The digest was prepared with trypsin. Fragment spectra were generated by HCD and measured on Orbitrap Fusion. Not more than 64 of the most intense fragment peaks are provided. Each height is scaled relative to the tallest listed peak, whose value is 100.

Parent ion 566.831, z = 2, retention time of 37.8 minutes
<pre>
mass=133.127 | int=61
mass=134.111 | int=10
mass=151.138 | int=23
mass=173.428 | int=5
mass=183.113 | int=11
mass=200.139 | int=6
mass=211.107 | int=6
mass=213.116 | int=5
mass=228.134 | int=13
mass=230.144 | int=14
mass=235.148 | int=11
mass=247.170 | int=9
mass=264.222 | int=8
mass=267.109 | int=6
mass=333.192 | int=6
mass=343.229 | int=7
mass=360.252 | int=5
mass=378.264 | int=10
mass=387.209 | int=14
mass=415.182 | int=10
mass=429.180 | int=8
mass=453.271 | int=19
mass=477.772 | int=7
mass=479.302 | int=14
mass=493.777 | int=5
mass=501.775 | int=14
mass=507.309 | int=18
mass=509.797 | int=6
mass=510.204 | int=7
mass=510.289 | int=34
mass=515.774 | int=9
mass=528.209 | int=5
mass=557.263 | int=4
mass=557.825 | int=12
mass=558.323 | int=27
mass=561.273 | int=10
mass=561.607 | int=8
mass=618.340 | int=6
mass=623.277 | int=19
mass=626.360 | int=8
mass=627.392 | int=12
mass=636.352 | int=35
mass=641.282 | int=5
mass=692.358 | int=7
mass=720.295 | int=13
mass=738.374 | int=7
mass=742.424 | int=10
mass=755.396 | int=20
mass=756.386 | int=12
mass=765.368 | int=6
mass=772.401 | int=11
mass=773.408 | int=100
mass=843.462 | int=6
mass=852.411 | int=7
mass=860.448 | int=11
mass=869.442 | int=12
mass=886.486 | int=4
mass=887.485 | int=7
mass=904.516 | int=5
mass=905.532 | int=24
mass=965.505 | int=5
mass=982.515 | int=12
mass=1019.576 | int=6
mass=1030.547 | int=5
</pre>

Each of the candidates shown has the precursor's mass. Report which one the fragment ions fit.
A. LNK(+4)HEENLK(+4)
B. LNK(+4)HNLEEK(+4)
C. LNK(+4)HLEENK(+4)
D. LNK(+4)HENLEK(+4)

A, peptide LNK(+4)HEENLK(+4).

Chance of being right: 99%
Peak identities: 773.408 y6, 133.127 y1-H2O, 636.352 y5, 510.289 y8++, 558.323 p-NH3++, 905.532 y7, 151.138 y1, 755.396 b6, 453.271 y7++, 507.309 y4, 501.775 y8-NH3++, 387.209 y6++, 479.302 b4-H2O, 228.134 b2, 756.386 y6-NH3, 557.825 p-H2O++, 869.442 b7, 982.515 b8, 378.264 y3, 134.111 y1-NH3, 247.170 NK(+4) internal, 626.360 b5, 264.222 y2, 852.411 b7-NH3, 738.374 b6-NH3, 343.229 b3-NH3, 618.340 y5-H2O, 1019.576 y8, 211.107 b2-NH3, 267.109 HE internal, 200.139 a2, 360.252 b3, 965.505 b8-NH3